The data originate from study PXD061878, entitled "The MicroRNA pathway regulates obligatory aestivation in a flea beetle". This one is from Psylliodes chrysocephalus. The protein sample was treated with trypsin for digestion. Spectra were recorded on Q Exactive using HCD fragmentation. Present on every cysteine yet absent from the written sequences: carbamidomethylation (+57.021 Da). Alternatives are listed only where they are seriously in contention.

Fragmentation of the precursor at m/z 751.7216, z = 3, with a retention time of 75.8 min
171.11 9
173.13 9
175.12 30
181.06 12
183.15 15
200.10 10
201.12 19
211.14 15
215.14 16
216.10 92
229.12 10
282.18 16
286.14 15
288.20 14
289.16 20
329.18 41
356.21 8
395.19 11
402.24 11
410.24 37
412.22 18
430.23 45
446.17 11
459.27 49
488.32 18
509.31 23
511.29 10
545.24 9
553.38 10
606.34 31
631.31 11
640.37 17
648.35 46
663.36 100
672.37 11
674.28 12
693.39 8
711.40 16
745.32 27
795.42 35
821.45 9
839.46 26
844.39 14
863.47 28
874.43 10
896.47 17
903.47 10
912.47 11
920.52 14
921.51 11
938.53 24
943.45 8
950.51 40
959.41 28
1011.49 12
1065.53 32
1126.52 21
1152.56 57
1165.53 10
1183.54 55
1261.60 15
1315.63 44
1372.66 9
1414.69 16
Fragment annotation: y1 +R = 175.12 | y2 +N = 289.16 | y3 +I = 402.24 | y4 +G = 459.27 | y5 +F = 606.34 | y6 +G = 663.36 | y8 +LS = 863.47 | y9 +S = 950.51 | y10 +D = 1065.53 | y11 +S = 1152.56 | y12 +Y = 1315.63 | y13 +V = 1414.69 | y17^2 = 912.47 | b2 +SQ = 216.10 | b3 +L = 329.18 | b4 +T = 430.23 | b6 +PL = 640.37 | b7 +A = 711.40 | b8 +Q = 839.46 | b9 +V = 938.53 | y17-H2O^2 = 903.47 | b4-H2O = 412.22 | b7-H2O = 693.39 | b8-H2O = 821.45 | b9-H2O = 920.52 | b9-NH3 = 921.51 | b13-H2O = 1372.66 | internal GI = 171.11 | internal SL-CO = 173.13 | internal PL-CO = 183.15 | internal AQ = 200.10 | internal SL = 201.12 | internal PL = 211.14 | internal LT = 215.14 | internal PLA = 282.18 | internal PLAQ = 410.24 | internal PLAQVY = 672.37
Hits:
1. SQLTPLAQVYSDSLSGFGINR (99%)
Mods: none | Precursor mass error: -0.3 ppm | Bonds covered: 17 of 20 | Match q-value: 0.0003 | Protein: Carboxylic ester hydrolase (PSYICH_LOCUS3171, A0A9P0CPX3) | Position in protein: 398-418 | Protein's organism: Psylliodes chrysocephalus | Precursor neutral mass: 2252.143 Da